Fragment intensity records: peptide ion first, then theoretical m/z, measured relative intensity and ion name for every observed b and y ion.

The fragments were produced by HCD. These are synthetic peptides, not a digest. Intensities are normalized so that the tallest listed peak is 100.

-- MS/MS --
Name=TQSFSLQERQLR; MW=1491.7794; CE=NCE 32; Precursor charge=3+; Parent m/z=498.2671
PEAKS
175.119 <4> [y1+],
230.114 <11> [b2+],
286.685 <2> [y4++],
415.236 <2> [y6++],
471.778 <4> [y7++],
515.294 <14> [y8++],
588.828 <18> [y9++],
632.344 <100> [y10++],
696.373 <5> [y11++]

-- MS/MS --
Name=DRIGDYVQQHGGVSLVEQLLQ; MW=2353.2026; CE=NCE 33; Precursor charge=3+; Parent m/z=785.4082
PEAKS
147.076 <100> [y1+],
260.160 <55> [y2+],
272.135 <2> [b2+],
373.245 <4> [y3+],
442.241 <1> [b4+],
501.303 <1> [y4+],
557.268 <13> [b5+],
606.791 <4> [b10++],
635.302 <4> [b11++],
663.813 <10> [b12++],
713.347 <25> [b13++],
720.331 <2> [b6+],
756.863 <31> [b14++],
813.405 <52> [b15++],
819.400 <4> [b7+],
862.939 <53> [b16++],
927.461 <44> [b17++],
947.458 <4> [b8+],
991.490 <55> [b18++],
1048.032 <14> [b19++],
1075.517 <5> [b9+],
1104.574 <2> [b20++],
1212.576 <3> [b10+]

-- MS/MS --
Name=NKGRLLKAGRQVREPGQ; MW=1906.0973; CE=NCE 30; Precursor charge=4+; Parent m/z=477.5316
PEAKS
147.076 <24> [y1+],
228.638 <1> [b4++],
301.151 <4> [y3+],
341.722 <1> [b6++],
365.568 <2> [b10+++],
513.776 <3> [y9++],
536.325 <5> [b14+++],
536.653 <7> [y14+++],
549.294 <16> [y10++],
555.660 <100> [y15+++],
587.683 <5> [b16+++],
598.359 <41> [y16+++],
613.342 <13> [y11++],
669.884 <3> [y12++],
726.426 <2> [y13++],
813.421 <2> [y7+]

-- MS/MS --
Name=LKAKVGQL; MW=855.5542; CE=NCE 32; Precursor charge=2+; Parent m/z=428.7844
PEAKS
132.102 <11> [y1+],
242.186 <9> [b2+],
260.160 <3> [y2+],
299.208 <11> [b6++],
313.223 <3> [b3+],
317.182 <4> [y3+],
363.237 <1> [b7++],
372.242 <31> [y7++],
416.250 <9> [y4+],
441.318 <2> [b4+],
540.387 <2> [b5+],
544.345 <13> [y5+],
615.382 <100> [y6+],
725.467 <6> [b7+],
743.477 <29> [y7+]

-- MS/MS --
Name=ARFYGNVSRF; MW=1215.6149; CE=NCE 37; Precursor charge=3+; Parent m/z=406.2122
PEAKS
166.086 <5> [y1+],
228.146 <56> [b2+],
322.187 <15> [y2+],
375.214 <34> [b3+],
409.219 <100> [y3+],
508.288 <25> [y4+],
538.277 <12> [b4+],
595.299 <25> [b5+],
622.331 <6> [y5+],
679.352 <4> [y6+],
709.342 <25> [b6+]